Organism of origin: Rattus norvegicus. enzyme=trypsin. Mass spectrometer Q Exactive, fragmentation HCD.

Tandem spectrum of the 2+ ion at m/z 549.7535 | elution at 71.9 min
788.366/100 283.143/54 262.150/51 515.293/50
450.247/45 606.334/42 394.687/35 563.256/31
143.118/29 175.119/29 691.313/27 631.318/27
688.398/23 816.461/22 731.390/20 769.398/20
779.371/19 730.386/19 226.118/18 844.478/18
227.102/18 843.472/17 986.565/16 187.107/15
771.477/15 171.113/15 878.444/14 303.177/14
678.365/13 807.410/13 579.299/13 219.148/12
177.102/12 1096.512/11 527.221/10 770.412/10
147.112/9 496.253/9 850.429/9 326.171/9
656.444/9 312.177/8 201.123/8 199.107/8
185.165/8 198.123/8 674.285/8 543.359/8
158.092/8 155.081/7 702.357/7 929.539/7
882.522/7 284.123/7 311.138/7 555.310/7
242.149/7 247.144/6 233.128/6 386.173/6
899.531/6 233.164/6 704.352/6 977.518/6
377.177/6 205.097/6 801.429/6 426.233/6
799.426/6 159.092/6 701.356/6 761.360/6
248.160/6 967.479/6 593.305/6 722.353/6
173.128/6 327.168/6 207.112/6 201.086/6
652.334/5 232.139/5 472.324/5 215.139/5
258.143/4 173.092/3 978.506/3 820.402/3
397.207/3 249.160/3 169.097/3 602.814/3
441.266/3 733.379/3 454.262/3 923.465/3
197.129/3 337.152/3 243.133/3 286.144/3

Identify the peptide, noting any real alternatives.
1) YFPQWDSR, probability 99%

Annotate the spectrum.
- y1, 175.119
- y2, 262.150
- y3, 377.177
- y4, 563.256
- y5, 691.313
- y6, 788.366
- y6++, 394.687
- b2, 311.138
- y1-NH3, 158.092
- y5-NH3, 674.285
- y5-H2O++, 337.152
- y6-NH3++, 386.173
- a2, 283.143
- PQWD internal, 527.221
- imm(W), 159.092
Apparently also in the isolation window: ISQDLALIAR, charge 2, m/z 550.33; its peaks: b2 201.123, y4 472.324, y5 543.359, y6 656.444, y8 899.531, y9 986.565